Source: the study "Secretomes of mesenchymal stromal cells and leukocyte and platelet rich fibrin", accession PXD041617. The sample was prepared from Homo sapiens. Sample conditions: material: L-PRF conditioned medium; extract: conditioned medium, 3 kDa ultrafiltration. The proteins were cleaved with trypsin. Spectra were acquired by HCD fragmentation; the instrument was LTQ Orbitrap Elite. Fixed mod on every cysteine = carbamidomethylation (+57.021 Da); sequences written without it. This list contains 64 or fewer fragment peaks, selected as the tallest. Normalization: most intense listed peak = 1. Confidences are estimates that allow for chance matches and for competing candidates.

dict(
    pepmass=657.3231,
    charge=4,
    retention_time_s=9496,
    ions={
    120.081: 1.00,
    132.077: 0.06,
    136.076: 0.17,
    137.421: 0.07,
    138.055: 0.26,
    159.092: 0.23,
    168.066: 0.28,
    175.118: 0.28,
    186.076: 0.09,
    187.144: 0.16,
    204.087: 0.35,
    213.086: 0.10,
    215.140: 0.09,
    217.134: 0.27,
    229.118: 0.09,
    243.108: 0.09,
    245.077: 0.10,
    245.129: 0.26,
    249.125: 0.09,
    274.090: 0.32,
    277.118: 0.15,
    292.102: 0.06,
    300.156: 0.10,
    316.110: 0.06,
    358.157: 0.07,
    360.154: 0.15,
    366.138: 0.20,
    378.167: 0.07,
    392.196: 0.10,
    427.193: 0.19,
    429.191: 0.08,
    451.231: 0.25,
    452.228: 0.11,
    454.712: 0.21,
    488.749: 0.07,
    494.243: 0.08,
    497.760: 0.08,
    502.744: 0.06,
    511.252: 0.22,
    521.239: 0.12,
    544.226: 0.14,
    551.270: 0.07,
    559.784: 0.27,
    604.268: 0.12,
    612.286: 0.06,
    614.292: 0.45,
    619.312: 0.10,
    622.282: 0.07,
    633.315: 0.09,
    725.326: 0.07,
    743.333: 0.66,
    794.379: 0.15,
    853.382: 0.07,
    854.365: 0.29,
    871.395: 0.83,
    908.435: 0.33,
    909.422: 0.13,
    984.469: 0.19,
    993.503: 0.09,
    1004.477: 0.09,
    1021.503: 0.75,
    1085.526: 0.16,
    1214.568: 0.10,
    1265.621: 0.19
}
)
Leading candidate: NQDVHSINLPFFETLQEYFER, firm
PTMs: none | Calculated monoisotopic mass: 2625.2500 Da | Matched intensity: 70% | Measured neutral mass: 2625.263 Da
Matched peaks:
120.081: immonium F
136.076: immonium Y
175.118: y(1)+
187.144: int TL-CO
215.140: int TL
217.134: int PF-CO
243.108: b(2)+
245.129: int PF
277.118: int FE
360.154: int FET-H2O
378.167: int FET
392.196: int PFF
427.193: y(6)-H2O++
451.231: y(3)+
452.228: int HSIN
454.712: b(8)++
502.744: b(9)-NH3++
511.252: b(9)++
521.239: int PFFE
551.270: b(10)-NH3++
559.784: b(10)++
614.292: y(4)+
622.282: int PFFET
633.315: b(11)++
725.326: y(5)-H2O+
743.333: y(5)+
794.379: b(7)+
853.382: y(6)-H2O+
854.365: y(6)-NH3+
871.395: y(6)+
984.469: y(7)+
993.503: a(9)+
1004.477: b(9)-NH3+
1021.503: b(9)+
1085.526: y(8)+
1214.568: y(9)+
1265.621: b(11)+